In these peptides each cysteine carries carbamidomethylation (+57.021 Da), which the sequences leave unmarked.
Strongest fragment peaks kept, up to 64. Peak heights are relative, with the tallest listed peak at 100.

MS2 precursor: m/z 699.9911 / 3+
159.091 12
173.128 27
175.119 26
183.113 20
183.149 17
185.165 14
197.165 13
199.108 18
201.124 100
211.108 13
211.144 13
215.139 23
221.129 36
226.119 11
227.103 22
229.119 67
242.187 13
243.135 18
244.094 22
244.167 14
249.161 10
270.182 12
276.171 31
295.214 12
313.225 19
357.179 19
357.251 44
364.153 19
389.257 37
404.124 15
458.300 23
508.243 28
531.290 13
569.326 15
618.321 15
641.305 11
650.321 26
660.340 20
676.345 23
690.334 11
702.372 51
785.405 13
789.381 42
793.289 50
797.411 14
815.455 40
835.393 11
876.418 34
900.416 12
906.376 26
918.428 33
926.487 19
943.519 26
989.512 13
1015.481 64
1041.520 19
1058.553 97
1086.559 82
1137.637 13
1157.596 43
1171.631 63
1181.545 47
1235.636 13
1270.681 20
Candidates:
#1 TFN(deam)IKN(deam)DFTPEEEEQVR	95%
Modified residues: deamidation on N3 and deamidation on N6 | Precursor mass error: -1.1 ppm | Matched intensity: 17% | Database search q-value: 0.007 | Precursor neutral mass: 2096.951 Da | Residues the ladder does not order: T1-N3, I4-D7, F8-T9, E14-V16
Assignments:
  175.12 y1
  221.13 a2
  364.15 b3
  508.24 y8²⁺
  531.29 y4
  660.34 y5
  789.38 y6
  835.39 b7
  900.42 y7-H2O
  918.43 y7
  1015.48 y8

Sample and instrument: Proteolysis: trypsin. Recorded on Orbitrap Fusion Lumos.